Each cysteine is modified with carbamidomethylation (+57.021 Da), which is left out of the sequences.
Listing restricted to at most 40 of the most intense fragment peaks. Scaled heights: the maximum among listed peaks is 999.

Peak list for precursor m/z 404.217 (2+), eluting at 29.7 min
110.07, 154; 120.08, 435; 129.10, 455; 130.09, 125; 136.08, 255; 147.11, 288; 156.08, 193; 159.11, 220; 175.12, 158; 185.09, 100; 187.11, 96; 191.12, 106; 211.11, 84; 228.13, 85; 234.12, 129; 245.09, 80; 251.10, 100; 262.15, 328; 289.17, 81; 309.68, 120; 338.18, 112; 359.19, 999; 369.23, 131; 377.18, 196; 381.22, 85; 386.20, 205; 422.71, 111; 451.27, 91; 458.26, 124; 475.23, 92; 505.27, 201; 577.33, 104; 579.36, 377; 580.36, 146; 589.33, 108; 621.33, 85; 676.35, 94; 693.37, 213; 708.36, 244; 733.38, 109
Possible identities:
* VSYVPDK - firm
PTMs: none
Formula: C37H58N8O12
Theoretical neutral mass: 806.4174 Da
Share of listed intensity explained: 39%
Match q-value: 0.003
Protein: Filamin-B isoform X1 (flnba, A0AC58GU10)
Organism: Danio rerio
Observed mass: 806.419 Da
Annotation:
110.07, 154 "unknown"; 120.08, 435 "unknown"; 129.10, 455 "y1-H2O"; 130.09, 125 "y1-NH3"; 136.08, 255 "imm Y"; 147.11, 288 "y1"; 156.08, 193 "unknown"; 159.11, 220 "a2"; 175.12, 158 "unknown"; 185.09, 100 "unknown"; 187.11, 96 "b2"; 191.12, 106 "unknown"; 211.11, 84 "unknown"; 228.13, 85 "unknown"; 234.12, 129 "unknown"; 245.09, 80 "unknown"; 251.10, 100 "unknown"; 262.15, 328 "unknown"; 289.17, 81 "unknown"; 309.68, 120 "unknown"; 338.18, 112 "unknown"; 359.19, 999 "y3"; 369.23, 131 "unknown"; 377.18, 196 "unknown"; 381.22, 85 "unknown"; 386.20, 205 "unknown"; 422.71, 111 "unknown"; 451.27, 91 "unknown"; 458.26, 124 "y4"; 475.23, 92 "unknown"; 505.27, 201 "unknown"; 577.33, 104 "unknown"; 579.36, 377 "unknown"; 580.36, 146 "unknown"; 589.33, 108 "unknown"; 621.33, 85 "y5"; 676.35, 94 "unknown"; 693.37, 213 "unknown"; 708.36, 244 "y6"; 733.38, 109 "unknown"

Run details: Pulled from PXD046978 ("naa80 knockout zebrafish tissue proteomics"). Species: Danio rerio. The sample: material: gut; genotype: wild type. Peptides were produced with trypsin as the protease. Instrument and fragmentation method: Orbitrap Exploris 480, HCD.